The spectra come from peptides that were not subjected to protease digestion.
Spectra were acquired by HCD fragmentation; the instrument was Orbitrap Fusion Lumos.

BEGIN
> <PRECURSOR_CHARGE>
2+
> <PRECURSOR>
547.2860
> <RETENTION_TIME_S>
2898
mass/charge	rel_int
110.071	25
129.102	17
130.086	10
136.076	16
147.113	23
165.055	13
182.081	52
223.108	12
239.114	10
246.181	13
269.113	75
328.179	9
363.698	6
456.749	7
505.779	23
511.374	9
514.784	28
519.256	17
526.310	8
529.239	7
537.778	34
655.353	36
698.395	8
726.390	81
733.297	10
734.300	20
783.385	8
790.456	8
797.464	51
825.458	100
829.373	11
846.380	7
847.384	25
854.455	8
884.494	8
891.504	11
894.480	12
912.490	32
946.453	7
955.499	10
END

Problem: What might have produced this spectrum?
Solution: RQQLEAVSY (0.99)

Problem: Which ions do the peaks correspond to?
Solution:
b7 825.458
b6 726.390
y2 269.113
y1 182.081
a7 797.464
b5 655.353
b8 912.490
imm Y 136.076
b8-H2O 894.480
b5++ 328.179
a8 884.494
b4 526.310
a6 698.395
b8++ 456.749
b6++ 363.698

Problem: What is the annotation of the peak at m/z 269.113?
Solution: m/z 269.113 corresponds to y2, i.e. the last 2 residues (SY), charge 1+.

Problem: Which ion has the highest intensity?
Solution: That's b7 at m/z 825.458, in other words the first 7 residues (RQQLEAV), charge 1+.

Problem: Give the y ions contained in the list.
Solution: y1 and y2.

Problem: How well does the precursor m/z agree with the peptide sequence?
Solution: m/z calculated: 547.2855. Resulting error: +1.0 ppm.